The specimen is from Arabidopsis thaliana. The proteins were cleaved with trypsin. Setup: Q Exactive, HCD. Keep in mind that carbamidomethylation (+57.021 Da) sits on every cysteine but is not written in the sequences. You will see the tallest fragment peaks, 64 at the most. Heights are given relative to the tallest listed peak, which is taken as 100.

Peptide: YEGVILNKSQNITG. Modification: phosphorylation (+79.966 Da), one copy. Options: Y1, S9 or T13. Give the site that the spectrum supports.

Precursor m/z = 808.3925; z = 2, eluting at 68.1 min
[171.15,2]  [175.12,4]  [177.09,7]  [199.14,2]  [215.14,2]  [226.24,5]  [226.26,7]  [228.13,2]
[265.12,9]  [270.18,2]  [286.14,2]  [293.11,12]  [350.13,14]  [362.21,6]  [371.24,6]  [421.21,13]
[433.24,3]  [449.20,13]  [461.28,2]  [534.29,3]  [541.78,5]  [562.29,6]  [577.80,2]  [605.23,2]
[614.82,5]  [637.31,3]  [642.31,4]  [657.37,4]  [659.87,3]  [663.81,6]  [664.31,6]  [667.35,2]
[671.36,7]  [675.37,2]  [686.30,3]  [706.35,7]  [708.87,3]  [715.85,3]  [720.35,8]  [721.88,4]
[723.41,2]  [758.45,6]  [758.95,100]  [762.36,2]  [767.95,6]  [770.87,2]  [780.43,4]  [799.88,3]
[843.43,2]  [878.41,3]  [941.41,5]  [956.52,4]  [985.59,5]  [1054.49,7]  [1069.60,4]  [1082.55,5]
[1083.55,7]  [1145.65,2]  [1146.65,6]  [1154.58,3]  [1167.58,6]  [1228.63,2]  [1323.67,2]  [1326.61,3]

For y2 at 177.09, b11^2 at 663.81 and b12^2 at 720.35, S9 gives a match and placement on T13 gives none. What is seen for b2 at 293.11, b3 at 350.13 and b4 at 449.20 fits S9 and does not fit Y1. YEGVILNKS(+79.97)QNITG, modified at S9.

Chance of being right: 0.99
Marked peaks:
mz,ion
177.09,y2
265.12,a2
270.18,internal-GVI
286.14,internal-EGV
293.11,b2
350.13,b3
421.21,a4
449.20,b4
534.29,a5
562.29,b5
614.82,b11-H3PO4^2
657.37,b6-H2O
663.81,b11^2
664.31,b11^2 iso1
671.36,b12-H3PO4^2
675.37,b6
720.35,b12^2
721.88,b13-H3PO4^2
762.36,b13-NH3^2
770.87,b13^2
799.88,prec-NH3^2
843.43,y8-H3PO4
941.41,y8
956.52,y9-H3PO4
1054.49,y9
1069.60,y10-H3PO4
1167.58,y10
1228.63,b11-H3PO4
1323.67,y12
1326.61,b11